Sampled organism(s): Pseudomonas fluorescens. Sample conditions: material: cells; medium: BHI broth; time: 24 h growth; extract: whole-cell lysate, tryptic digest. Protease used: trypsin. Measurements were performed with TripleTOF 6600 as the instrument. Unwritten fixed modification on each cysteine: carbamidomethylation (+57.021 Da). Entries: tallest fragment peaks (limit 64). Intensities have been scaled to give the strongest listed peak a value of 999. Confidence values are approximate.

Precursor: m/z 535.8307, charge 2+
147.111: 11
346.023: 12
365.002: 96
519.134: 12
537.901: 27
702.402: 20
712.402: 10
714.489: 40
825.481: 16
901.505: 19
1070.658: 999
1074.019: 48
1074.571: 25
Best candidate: ADAVKQVLVK (prob. 90%)
Modified residues: none
Error: -2.5 ppm
Matched intensity: 81%
Bond coverage: 4 of 9
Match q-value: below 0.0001
Measured neutral mass: 1069.647 Da
Residues the ladder does not order: A1-V4, K5-V7
Fragment annotation:
* 147.111 = y1
* 714.489 = y6
* 712.402 = b7
* 825.481 = b8
* 1070.658 = precursor